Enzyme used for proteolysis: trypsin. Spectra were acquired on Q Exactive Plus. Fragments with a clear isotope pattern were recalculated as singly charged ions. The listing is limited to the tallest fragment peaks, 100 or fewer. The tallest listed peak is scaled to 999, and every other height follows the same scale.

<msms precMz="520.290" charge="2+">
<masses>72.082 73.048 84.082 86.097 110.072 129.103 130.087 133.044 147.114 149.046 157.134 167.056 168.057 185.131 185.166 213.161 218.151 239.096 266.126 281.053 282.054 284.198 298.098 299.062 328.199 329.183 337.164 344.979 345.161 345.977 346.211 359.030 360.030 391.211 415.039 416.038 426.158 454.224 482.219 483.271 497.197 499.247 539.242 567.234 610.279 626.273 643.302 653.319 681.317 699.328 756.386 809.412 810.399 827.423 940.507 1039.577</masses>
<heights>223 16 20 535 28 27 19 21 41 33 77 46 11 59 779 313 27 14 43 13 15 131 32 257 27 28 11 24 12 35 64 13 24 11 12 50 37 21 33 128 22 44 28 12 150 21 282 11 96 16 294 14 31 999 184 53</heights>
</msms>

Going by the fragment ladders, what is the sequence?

Precursor m/z 520.290, charge 2+, neutral mass 1038.565 Da.

The y ladder begins at 19.018 (water plus a proton) and is read from the C-terminus:
y1 147.114: +128.096 = K
y2 218.151: +71.037 = A
y3 346.211: +128.060 = Q
y4 483.271: +137.060 = H
y5 643.302: +160.031 = C(+57.02)
y6 756.386: +113.084 = L/I
y7 827.423: +71.037 = A
y8 940.507: +113.084 = L/I
Beyond the last y ion, up to the whole peptide (MH+): 99.07 = V

The b ions, taken from the N-terminus, build up from a proton (1.007):
b2 213.161: +212.154 = possibly L/I + V (order not shown)
b3 284.198: +71.037 = A

The matched sequence, VIALC[Carbamidomethyl]HQAK, has a theoretical mass of 1038.564 Da. The ladders do not distinguish L from I.

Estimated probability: 99%
Peak assignments: 72.082 -> Imm-V, 84.082 -> Imm-K-NH3, 86.097 -> Imm-L/I, 110.072 -> Imm-H, 129.103 -> y1-H2O, 130.087 -> y1-NH3, 133.044 -> Imm-C(cam), 147.114 -> y1, 157.134 -> int IA-CO, 185.131 -> int IA, 185.166 -> a2, 213.161 -> b2, 218.151 -> y2, 266.126 -> int HQ, 284.198 -> b3, 298.098 -> int C[Carbamidomethyl]H, 328.199 -> y3-H2O, 329.183 -> y3-NH3, 337.164 -> int HQA, 345.161 -> int ALC[Carbamidomethyl], 346.211 -> y3, 426.158 -> int C[Carbamidomethyl]HQ, 482.219 -> int ALC[Carbamidomethyl]H, 483.271 -> y4, 497.197 -> int C[Carbamidomethyl]HQA, 539.242 -> int LC[Carbamidomethyl]HQ, 626.273 -> y5-NH3, 643.302 -> y5, 756.386 -> y6, 810.399 -> y7-NH3, 827.423 -> y7, 940.507 -> y8, 1039.577 -> parent